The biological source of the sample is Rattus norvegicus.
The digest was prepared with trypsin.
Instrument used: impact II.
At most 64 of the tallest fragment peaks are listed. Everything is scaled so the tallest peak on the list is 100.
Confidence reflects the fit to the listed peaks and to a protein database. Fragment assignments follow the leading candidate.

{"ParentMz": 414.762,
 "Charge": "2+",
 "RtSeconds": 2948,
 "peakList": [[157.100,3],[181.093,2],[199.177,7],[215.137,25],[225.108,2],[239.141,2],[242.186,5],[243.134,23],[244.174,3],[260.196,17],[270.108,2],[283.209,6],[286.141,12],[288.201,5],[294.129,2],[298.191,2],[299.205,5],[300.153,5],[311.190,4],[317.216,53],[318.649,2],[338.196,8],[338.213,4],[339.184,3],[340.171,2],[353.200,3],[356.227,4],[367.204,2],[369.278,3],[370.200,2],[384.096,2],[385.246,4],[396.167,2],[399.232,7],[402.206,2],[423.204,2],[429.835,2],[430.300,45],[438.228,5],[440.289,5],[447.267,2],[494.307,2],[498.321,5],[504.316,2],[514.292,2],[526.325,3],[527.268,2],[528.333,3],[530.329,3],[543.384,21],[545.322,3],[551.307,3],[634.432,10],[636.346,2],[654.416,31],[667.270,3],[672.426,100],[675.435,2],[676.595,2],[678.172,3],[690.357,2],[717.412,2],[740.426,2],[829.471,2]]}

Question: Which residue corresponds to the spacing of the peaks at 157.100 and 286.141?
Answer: The distance between the peaks is 129.041, which fits the residue mass of glutamate (E), 129.043.

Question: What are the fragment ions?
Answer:
ion	m/z
y2	260.20
y3	317.22
y4	430.30
y5	543.38
y6	672.43
b2	157.10
b3	286.14
y2-H2O	242.19
y3-H2O	299.21
y6-H2O	654.42
int EI-CO	215.14
int EI	243.13

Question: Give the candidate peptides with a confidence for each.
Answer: GVEIIGLK (confidence 99%)

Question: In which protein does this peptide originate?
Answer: Long-chain-fatty-acid--CoA ligase 1 (Acsl1, P18163), residues 243 to 250.